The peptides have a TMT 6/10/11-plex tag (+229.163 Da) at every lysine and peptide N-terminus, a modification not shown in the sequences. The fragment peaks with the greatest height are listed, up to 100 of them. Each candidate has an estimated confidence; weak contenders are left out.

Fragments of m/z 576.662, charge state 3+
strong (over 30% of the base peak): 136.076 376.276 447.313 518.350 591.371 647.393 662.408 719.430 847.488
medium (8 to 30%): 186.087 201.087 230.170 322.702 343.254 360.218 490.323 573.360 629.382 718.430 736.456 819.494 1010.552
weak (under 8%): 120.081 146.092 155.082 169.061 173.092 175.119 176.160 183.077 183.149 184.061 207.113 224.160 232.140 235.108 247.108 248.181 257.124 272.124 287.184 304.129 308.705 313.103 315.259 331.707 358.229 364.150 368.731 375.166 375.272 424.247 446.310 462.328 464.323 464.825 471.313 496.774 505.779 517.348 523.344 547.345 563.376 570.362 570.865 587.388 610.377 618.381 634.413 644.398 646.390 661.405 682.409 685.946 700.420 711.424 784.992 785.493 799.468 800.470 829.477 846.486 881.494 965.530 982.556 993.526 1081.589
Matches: {"LFTAGQYAEAAK": 0.99}
PTMs: only the fixed ones
Theoretical neutral mass: 1726.9660 Da
Bonds covered: 11 of 11
Protein: Clathrin heavy chain (Chc, P29742)
Organism: Drosophila melanogaster
Stretches of unproven order: none
Peak assignments:
ion	m/z
b6	847.488
Y immonium	136.076
y2	447.313
y3	518.350
y1	376.276
y4	647.393
b4	662.408
b5	719.430
b3	591.371
y5	718.430
tag ion	230.170
a6	819.494
b2	490.323
GQ internal	186.087
b3-H2O	573.360
b1	343.254
AE internal	201.087
y4-H2O	629.382
b7	1010.552
YA-CO internal	207.113
YA internal	235.108
TA internal	173.092
b4-H2O	644.398
y6	881.494
a4	634.413
a1	315.259
a7	982.556
YAE internal	364.150
TA-H2O internal	155.082
y2(2+)	224.160
b8	1081.589
AGQ internal	257.124
AEA internal	272.124
a3	563.376
b7-NH3	993.526
a2	462.328
F immonium	120.081
AE-H2O internal	183.077
y5-H2O	700.420
b6-H2O	829.477

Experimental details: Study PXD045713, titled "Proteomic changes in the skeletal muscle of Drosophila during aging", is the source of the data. Species sampled: Drosophila melanogaster. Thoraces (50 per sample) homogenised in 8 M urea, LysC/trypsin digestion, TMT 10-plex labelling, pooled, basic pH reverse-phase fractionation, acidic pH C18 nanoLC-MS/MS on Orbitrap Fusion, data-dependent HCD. The protease here was trypsin. The mass spectrometer used was Orbitrap Fusion, with HCD as the fragmentation method.